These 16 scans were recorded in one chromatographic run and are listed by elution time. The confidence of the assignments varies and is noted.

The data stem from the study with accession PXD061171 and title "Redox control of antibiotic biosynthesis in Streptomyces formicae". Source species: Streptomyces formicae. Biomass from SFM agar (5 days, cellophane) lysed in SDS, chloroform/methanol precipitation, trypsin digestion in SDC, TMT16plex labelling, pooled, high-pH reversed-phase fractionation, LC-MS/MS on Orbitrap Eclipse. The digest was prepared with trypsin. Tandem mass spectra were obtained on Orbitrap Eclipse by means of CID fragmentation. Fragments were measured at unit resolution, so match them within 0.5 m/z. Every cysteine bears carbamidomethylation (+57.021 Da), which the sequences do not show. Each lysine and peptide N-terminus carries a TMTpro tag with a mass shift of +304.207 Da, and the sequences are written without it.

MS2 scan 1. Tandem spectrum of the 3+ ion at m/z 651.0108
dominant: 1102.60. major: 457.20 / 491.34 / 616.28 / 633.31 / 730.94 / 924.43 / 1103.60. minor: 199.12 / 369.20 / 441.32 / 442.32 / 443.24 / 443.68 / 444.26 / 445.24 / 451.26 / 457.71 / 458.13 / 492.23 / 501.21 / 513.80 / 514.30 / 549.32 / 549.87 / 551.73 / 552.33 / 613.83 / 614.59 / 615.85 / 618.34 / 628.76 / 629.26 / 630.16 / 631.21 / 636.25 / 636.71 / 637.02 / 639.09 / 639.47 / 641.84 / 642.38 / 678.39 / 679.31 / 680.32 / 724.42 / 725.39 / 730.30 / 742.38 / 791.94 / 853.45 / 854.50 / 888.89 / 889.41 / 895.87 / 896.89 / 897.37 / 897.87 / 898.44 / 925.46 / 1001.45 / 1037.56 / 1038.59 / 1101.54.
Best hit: ADTSPHLAEQQVGHR via the M+1 peak, fair; or ADTSPHLAEQ[Deamidated]QVGHR, speculative; or ADTSPHLAEQQ[Deamidated]VGHR, speculative
Either deamidation, or the instrument picked a heavier isotope.
Precursor neutral mass: 1950.011 Da (M+1 peak)
Explained peaks (first sequence):
457.20  b6 2+
491.34  b2
924.43  y8
679.31  b4
513.80  b7 2+
853.45  y7
636.71  y11 2+
730.30  y13 2+
549.32  b8 2+
369.20  y3
1037.56  y9
613.83  b9 2+
724.42  y6
888.89  b14 2+
742.38  b11 2+
492.23  b2 isotope
680.32  b4 isotope
451.26  y4-NH3

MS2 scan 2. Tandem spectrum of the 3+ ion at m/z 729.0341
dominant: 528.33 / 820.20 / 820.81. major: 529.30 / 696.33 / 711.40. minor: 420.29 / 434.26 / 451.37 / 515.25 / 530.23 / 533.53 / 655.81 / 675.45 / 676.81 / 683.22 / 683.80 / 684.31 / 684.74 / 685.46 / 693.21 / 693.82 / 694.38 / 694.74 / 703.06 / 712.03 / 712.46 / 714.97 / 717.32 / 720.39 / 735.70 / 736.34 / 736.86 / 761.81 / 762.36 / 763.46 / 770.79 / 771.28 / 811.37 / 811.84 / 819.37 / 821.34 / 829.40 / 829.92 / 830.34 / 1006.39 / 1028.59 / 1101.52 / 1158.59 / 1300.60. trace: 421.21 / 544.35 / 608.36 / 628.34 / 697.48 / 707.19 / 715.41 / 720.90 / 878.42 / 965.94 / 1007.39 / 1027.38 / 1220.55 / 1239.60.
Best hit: DPGTSGPPSGPDTSVPQQR via the M+1 peak, tentative
Precursor neutral mass: 2184.080 Da (M+1 peak)
Explained peaks:
528.33  y4
820.20  b15-H2O 2+
711.40  y14 2+
696.33  y6-H2O
683.80  y13 2+
420.29  b1
829.40  b15 2+
762.36  b5
685.46  b12 2+
736.34  b13 2+
819.37  b6
763.46  b5 isotope
675.45  b4
421.21  b1 isotope

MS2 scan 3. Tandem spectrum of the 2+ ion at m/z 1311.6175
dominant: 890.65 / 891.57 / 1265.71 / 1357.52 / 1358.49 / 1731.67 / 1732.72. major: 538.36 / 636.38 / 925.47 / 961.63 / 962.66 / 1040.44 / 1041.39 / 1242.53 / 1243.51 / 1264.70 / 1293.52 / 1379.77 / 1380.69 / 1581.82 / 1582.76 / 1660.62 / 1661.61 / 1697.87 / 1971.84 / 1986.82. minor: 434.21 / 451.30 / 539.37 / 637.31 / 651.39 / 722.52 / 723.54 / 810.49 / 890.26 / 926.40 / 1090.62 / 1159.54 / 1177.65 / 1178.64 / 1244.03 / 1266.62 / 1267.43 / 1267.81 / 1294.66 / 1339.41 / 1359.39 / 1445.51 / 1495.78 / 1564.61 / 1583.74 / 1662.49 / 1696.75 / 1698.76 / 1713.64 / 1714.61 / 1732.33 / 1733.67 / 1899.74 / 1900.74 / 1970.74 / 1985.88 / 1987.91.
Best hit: ESDSSDDSDDSSEAPAALSK via the M+1 peak, firm
Formula: C93[13C]14H171N23[15N]4O48
Calculated mass: 2620.2121 Da
Bonds covered: 15 of 19
Precursor neutral mass: 2621.220 Da (M+1 peak)
Residues the ladder does not order: S2-D3, S8-D9, P15-A16
Explained peaks:
890.65  y6
1731.67  b14
1357.52  b10
1040.44  b7
1264.70  y10
961.63  y7
1242.53  b9
1041.39  b7 isotope
636.38  b3
1660.62  b13
925.47  b6
1379.77  y11
1581.82  y13
538.36  y2
962.66  y7 isotope
651.39  y3
926.40  b6 isotope
722.52  y4
1696.75  y14
451.30  y1
637.31  b3 isotope
539.37  y2 isotope
1713.64  b14-H2O
1714.61  b14-H2O isotope
1177.65  y9
1899.74  b16
1970.74  b17
1985.88  y17
1339.41  b10-H2O
434.21  b1
810.49  b5
1090.62  y8
1159.54  y9-H2O

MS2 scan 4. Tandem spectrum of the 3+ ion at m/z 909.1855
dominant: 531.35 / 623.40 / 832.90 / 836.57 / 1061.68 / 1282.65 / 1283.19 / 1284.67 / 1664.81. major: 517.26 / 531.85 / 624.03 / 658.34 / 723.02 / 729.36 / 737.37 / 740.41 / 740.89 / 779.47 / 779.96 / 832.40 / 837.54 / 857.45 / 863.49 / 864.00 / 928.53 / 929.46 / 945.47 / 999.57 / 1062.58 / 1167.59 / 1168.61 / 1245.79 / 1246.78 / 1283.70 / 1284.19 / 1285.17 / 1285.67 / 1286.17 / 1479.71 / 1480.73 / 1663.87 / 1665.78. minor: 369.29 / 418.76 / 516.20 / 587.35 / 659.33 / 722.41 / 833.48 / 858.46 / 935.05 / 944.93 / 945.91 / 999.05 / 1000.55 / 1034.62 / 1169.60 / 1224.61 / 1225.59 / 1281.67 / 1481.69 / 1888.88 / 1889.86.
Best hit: KVPGAPSPTGGPAAAQAAAGAAAAR via the M+1 peak, good; or KVPGAPSPTGGPAAAQ[Deamidated]AAAGAAAAR, speculative
Either deamidation, or the instrument picked a heavier isotope.
Formula: C106[13C]14H200N32[15N]4O35
Calculated mass: 2723.5328 Da
Bonds covered: 14 of 24
Precursor neutral mass: 2724.535 Da (M+1 peak)
Residues the ladder does not order: P3-A5, P6-S7, P8-T9, P12-A13, G20-R25
Explained peaks (first sequence):
1061.68  b5
836.57  b2
531.35  b5 2+
832.90  y20 2+
623.40  b7 2+
928.53  y11
945.47  y23 2+
1062.58  b5 isotope
1167.59  y14
864.00  b13 2+
1168.61  y14 isotope
857.45  y10
1245.79  b7
1479.71  y18
779.47  b11 2+
837.54  b2 isotope
737.37  b1
1663.87  y20
999.57  y12
729.36  y9
740.41  y18 2+
1246.78  b7 isotope
658.34  y8
1281.67  y16
418.76  b2 2+
722.41  b9 2+
1000.55  y12 isotope
858.46  y10 isotope
999.05  b16 2+
1224.61  y15
587.35  y7
369.29  b1 2+
516.20  y6
659.33  y8 isotope
1888.88  y23

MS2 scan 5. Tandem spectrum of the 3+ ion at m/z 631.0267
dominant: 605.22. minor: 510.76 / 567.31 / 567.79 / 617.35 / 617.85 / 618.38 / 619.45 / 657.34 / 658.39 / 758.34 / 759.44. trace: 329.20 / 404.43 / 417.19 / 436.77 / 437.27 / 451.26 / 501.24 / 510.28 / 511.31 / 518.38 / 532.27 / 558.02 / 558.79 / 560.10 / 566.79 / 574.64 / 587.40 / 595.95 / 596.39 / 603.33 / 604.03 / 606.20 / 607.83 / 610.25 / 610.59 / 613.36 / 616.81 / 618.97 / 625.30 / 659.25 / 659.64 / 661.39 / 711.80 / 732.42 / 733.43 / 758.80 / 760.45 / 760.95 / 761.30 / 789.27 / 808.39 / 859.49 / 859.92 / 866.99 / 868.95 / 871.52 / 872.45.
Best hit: VTGVATGELTPGQVTR via the M+1 peak, good
Formula: C75[13C]7H141N21[15N]2O27
Calculated mass: 1889.0543 Da
Bonds covered: 4 of 15
Precursor neutral mass: 1890.058 Da (M+1 peak)
Residues the ladder does not order: V1-A5, T6-E8, P11-R16
Explained peaks:
617.85  b10 2+
657.34  y6
567.31  b9 2+
758.34  y7
510.28  b8 2+
732.42  b5
872.45  b7-H2O

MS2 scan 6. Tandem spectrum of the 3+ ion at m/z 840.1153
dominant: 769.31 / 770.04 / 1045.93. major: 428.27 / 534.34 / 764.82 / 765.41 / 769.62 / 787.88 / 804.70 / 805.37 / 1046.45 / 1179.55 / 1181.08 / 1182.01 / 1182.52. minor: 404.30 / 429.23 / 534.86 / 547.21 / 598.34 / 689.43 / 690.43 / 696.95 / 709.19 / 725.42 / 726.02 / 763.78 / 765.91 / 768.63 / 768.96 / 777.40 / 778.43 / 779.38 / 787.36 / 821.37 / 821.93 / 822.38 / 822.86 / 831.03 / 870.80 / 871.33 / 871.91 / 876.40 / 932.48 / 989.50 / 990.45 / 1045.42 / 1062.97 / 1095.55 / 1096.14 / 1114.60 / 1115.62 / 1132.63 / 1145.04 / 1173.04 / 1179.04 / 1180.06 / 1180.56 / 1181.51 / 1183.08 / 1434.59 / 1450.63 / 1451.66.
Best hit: KTNDQMSDLVFSDVPGR via the M+1 peak, fair
Precursor neutral mass: 2517.324 Da (M+1 peak)
Explained peaks:
1045.93  b13 2+
428.27  y4
764.82  b8 2+
534.34  b4 2+
871.33  b10 2+
989.50  y9
821.93  b9 2+
1095.55  b14 2+
777.40  y7
1450.63  y13
876.40  y8
726.02  y13 2+
429.23  y4 isotope
598.34  b5 2+

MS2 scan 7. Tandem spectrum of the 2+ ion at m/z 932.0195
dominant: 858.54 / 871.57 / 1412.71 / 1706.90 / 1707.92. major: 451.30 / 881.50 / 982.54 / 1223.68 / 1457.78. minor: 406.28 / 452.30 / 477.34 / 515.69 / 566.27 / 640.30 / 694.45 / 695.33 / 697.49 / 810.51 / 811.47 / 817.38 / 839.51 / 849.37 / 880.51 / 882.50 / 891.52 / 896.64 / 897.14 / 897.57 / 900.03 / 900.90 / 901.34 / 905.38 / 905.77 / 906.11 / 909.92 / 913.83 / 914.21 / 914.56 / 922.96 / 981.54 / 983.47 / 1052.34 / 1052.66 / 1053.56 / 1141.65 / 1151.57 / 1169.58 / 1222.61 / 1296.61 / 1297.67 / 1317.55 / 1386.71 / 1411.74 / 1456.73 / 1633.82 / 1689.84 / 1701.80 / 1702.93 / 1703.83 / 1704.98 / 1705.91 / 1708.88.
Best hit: TAYGLATWQDK via the M+1 peak, firm
Formula: C73[13C]14H134N16[15N]4O24
Calculated mass: 1861.0231 Da
Bonds covered: 10 of 10
Precursor neutral mass: 1862.024 Da (M+1 peak)
Residues the ladder does not order: none
Explained peaks:
451.30  y1
881.50  b6
982.54  b7
981.54  y5
810.51  b5
640.30  b3
694.45  y3
880.51  y4
1411.74  b10
983.47  b7 isotope
477.34  b2
1052.66  y6
1222.61  y8
566.27  y2
452.30  y1 isotope
697.49  b4
406.28  b1
1296.61  b9
1151.57  b8-NH3
1456.73  y10

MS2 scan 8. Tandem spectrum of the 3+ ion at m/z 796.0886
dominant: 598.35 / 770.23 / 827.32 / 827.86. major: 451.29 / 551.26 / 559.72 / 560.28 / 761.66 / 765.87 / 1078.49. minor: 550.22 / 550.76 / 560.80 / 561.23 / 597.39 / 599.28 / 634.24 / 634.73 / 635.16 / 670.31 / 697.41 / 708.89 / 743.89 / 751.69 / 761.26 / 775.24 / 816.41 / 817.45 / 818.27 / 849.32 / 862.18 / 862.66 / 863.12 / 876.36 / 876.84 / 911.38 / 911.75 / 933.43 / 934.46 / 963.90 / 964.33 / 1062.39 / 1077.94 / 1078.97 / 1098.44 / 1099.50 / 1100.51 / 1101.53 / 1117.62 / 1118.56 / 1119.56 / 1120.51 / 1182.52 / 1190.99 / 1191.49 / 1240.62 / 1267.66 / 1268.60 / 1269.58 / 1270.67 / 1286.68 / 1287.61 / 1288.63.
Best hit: LVDTAENAPAPWGSGAAQIGR via the M+1 peak, tentative
Precursor neutral mass: 2385.244 Da (M+1 peak)
Explained peaks:
827.32  y17 2+
598.35  y6-NH3
1100.51  b8-H2O
599.28  y6-NH3 isotope
1118.56  b8
1099.50  y11
1286.68  b10
550.22  y11 2+
1101.53  b8-H2O isotope
1267.66  y13
1077.94  b19 2+
634.24  y13 2+
816.41  y9
597.39  y6-H2O
933.43  b6

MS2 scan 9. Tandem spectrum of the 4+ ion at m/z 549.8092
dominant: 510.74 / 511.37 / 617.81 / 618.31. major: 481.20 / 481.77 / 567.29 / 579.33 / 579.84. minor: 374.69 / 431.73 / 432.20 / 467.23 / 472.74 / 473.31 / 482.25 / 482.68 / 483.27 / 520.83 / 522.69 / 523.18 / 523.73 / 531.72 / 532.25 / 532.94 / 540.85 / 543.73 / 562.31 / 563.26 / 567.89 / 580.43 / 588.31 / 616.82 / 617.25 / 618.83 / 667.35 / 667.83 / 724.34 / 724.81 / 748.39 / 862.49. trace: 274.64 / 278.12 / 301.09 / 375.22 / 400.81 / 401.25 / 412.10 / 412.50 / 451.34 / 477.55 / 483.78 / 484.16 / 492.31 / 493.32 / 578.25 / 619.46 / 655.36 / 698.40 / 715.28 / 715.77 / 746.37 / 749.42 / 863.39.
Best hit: SGLWNVTLGYDHPK via the M+1 peak, firm
Formula: C89[13C]14H157N21[15N]4O27
Calculated mass: 2194.2032 Da
Bonds covered: 7 of 13
Precursor neutral mass: 2195.208 Da (M+1 peak)
Residues the ladder does not order: S1-L3, G9-P13
Explained peaks:
617.81  y8 2+
510.74  y6 2+
579.33  b8-H2O 2+
567.29  y7 2+
531.72  b7 2+
562.31  b3
667.35  y9 2+ or y3-H2O
862.49  b5
724.81  y10 2+
588.31  b8 2+
748.39  b4
563.26  b3 isotope
863.39  b5 isotope
451.34  y1
749.42  b4 isotope

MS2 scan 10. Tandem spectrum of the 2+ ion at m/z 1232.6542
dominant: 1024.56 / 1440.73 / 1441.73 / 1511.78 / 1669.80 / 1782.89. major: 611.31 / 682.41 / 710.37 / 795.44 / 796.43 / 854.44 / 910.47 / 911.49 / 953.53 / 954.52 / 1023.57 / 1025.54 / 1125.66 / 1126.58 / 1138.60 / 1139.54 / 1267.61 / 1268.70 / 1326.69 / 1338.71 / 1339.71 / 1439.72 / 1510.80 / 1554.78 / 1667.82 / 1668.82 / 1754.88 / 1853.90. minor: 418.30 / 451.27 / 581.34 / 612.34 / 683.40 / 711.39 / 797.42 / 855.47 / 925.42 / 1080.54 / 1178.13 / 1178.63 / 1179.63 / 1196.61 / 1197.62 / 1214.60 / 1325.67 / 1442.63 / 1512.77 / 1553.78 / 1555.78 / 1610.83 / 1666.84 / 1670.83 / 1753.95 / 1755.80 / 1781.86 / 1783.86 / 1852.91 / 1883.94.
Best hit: LYESGVATAEDIDIACK via the M+1 peak, firm
Formula: C95[13C]14H177N21[15N]4O36S
Calculated mass: 2462.2860 Da
Bonds covered: 16 of 16
Precursor neutral mass: 2463.294 Da (M+1 peak)
Residues the ladder does not order: none
Explained peaks:
1440.73  b11
1024.56  b7
1441.73  b11 isotope
795.44  y4
1023.57  y6
682.41  y3 or a3
953.53  b6
1025.54  b7 isotope
1668.82  b13
1510.80  y11
910.47  y5
796.43  y4 isotope
710.37  b3
1125.66  b8
1439.72  y10
611.31  y2
1338.71  y9
1138.60  y7
1126.58  b8 isotope
1267.61  y8
854.44  b5
1268.70  y8 isotope
1553.78  b12
1325.67  b10
1781.86  b14
581.34  b2
797.42  b4
451.27  y1
418.30  b1
1753.95  y14
711.39  b3 isotope
1666.84  y13
1178.63  b9-H2O
855.47  b5 isotope
1196.61  b9
1852.91  b15
1179.63  b9-H2O isotope
612.34  y2 isotope

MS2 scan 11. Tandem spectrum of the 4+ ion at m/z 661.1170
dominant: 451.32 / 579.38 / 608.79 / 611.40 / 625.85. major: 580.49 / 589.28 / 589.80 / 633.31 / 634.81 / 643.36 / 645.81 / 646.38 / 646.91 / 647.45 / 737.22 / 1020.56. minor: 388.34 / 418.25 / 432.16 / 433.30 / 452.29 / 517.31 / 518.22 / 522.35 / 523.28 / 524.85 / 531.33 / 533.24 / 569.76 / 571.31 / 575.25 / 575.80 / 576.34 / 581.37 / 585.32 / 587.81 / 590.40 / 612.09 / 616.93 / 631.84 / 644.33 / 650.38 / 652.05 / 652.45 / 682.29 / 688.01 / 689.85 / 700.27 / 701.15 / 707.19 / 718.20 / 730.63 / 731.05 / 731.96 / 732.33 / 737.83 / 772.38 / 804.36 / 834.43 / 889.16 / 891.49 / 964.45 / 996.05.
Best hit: LVNSSNEEISLDGLDVAGAK via the M+2 peak, good
Formula: C101[13C]14H193N25[15N]4O40
Calculated mass: 2638.4311 Da
Bonds covered: 7 of 19
Precursor neutral mass: 2640.439 Da (M+2 peak)
Residues the ladder does not order: N3-S10, L11-V16
Explained peaks:
451.32  y1
579.38  y3
737.22  b11-H2O 2+
522.35  y2
452.29  y1 isotope
650.38  y4
631.84  y10 2+
517.31  b2
418.25  b1
523.28  y2 isotope
891.49  a6
700.27  b4-H2O

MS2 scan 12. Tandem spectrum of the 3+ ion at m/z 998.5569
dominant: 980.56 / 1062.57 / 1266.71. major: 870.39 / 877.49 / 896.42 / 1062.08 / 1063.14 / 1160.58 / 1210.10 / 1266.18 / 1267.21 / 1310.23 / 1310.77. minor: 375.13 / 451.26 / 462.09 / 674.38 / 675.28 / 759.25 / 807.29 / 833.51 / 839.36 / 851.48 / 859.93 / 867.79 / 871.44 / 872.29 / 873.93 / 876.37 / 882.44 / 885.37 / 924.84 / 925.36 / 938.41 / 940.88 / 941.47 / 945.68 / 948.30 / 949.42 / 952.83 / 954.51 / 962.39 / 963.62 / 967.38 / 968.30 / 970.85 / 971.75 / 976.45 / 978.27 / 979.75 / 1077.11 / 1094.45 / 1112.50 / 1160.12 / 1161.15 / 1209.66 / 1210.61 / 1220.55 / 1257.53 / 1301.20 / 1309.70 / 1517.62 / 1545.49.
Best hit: NKPVVTQNDLYELPVVLSPSGD via the M+1 peak, tentative; or NKPVVTQN[Deamidated]DLYELPVVLSPSGD, speculative; or N[Deamidated]KPVVTQNDLYELPVVLSPSGD, speculative
Either deamidation, or the instrument picked a heavier isotope.
Precursor neutral mass: 2992.649 Da (M+1 peak)
Explained peaks (first sequence):
1266.71  b17 2+
1062.57  b13 2+
1310.23  b18 2+
870.39  y9
1210.10  b16 2+
1160.58  b15 2+
871.44  y9 isotope
462.09  y5
375.13  y4
851.48  b2
940.88  b11 2+
859.93  b10 2+
674.38  y7
833.51  b2-H2O
1094.45  y11-H2O
1112.50  y11

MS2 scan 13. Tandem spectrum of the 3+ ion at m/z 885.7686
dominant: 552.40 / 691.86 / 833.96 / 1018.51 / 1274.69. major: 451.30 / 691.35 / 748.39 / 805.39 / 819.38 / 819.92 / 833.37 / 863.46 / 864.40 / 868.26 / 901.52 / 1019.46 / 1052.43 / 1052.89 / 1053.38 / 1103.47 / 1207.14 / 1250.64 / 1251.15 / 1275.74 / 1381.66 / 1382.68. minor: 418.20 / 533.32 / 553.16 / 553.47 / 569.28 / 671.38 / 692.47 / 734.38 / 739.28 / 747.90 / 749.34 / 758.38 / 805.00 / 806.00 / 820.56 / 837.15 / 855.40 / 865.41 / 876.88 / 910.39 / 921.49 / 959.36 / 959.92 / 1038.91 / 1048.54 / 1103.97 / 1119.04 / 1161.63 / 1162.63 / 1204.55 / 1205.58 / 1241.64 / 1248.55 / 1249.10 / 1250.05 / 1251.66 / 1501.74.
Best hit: ICVADPENSCFFDGWTK via the M+1 peak, fair
Precursor neutral mass: 2654.284 Da (M+1 peak)
Explained peaks:
552.40  y2
451.30  y1
863.46  b5
864.40  b5 isotope
748.39  b4
1052.43  b15 2+
1038.91  y15 2+
418.20  b1
1119.04  y16 2+
749.34  b4 isotope
910.39  y5
921.49  b13-H2O 2+
1204.55  y7
959.36  b14 2+

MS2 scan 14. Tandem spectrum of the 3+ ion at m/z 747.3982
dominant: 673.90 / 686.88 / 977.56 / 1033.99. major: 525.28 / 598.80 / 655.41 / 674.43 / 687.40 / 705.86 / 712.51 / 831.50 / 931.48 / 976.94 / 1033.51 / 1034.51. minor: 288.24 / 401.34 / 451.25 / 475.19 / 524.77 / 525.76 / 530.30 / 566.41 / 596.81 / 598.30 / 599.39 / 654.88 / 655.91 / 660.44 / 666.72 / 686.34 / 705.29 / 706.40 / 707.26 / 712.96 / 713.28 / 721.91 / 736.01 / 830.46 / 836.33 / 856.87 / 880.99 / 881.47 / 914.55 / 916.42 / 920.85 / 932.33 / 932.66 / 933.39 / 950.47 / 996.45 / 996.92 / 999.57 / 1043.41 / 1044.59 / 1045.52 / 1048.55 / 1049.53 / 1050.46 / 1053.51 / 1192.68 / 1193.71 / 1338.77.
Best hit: TGEEDLVFITDDAQLLR via the M+1 peak, good
Formula: C92[13C]7H160N22[15N]2O34
Calculated mass: 2238.1704 Da
Bonds covered: 8 of 16
Precursor neutral mass: 2239.173 Da (M+1 peak)
Residues the ladder does not order: T1-D5, L6-V7, D11-Q14
Explained peaks:
598.80  b8 2+
1033.51  b16 2+
976.94  b15 2+
705.86  b10 2+
931.48  y8 or b6-H2O
830.46  y7
401.34  y3
1048.55  b7
654.88  b9 2+
1044.59  y9
596.81  y10 2+
836.33  b5
288.24  y2

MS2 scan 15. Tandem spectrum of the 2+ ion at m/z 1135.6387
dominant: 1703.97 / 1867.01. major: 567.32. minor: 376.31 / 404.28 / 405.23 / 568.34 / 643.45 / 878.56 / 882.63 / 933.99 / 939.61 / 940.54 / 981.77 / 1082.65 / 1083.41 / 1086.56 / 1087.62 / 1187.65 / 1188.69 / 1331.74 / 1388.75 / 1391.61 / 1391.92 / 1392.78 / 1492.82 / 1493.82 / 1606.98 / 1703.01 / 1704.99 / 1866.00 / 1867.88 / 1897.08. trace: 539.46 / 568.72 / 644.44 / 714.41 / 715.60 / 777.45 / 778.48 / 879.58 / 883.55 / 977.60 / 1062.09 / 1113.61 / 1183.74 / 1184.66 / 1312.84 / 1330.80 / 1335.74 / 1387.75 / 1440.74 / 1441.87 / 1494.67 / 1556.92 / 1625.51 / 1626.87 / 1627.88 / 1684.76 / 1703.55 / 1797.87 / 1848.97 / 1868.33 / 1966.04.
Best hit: VYPLTGFTFGPAAGLVAQR via the M+1 peak, firm
Formula: C101[13C]7H166N24[15N]2O27
Calculated mass: 2268.2591 Da
Bonds covered: 10 of 18
Precursor neutral mass: 2269.263 Da (M+1 peak)
Residues the ladder does not order: P3-L4, G6-F7, P11-A12, G14-R19
Explained peaks:
567.32  b2
1703.01  y17
404.28  b1
939.61  y10
1492.82  y15
940.54  y10 isotope
878.56  b5
1866.00  y18
1082.65  b7
1187.65  y12
933.99  y18 2+
1086.56  y11
882.63  y9
1087.62  y11 isotope
643.45  y6
405.23  b1 isotope
376.31  a1
883.55  y9 isotope
1387.75  b10
777.45  b4
1330.80  b9
644.44  y6 isotope
1848.97  y18-NH3
714.41  y7
879.58  b5 isotope
1312.84  b9-H2O
1183.74  b8
539.46  a2
1626.87  b13

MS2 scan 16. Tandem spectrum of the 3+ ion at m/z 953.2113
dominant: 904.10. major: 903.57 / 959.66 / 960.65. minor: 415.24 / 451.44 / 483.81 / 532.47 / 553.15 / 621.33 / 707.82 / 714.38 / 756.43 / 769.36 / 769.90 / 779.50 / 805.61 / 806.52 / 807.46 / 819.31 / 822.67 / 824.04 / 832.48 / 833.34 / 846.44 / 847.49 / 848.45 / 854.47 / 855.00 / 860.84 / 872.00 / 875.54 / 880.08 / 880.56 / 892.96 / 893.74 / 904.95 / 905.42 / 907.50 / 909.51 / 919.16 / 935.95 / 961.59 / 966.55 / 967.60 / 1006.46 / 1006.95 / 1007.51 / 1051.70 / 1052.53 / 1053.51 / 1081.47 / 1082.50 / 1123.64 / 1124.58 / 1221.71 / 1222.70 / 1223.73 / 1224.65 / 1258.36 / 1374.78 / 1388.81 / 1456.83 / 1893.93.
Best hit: LLSLDLPTTDYVVAGSGALLAHGIR via the M+1 peak, good
Formula: C123[13C]7H215N31[15N]2O38
Calculated mass: 2855.6081 Da
Bonds covered: 6 of 24
Precursor neutral mass: 2856.612 Da (M+1 peak)
Residues the ladder does not order: L1-D5, P7-V12, V13-A14, G15-S16, G17-A18, L19-R25
Explained peaks:
903.57  b14 2+
959.66  b6
966.55  b16-H2O 2+
1051.70  y11
846.44  b5
907.50  y9
832.48  y8-H2O
1006.46  y20 2+
1221.71  y13
553.15  y5 or y12-H2O 2+
779.50  y7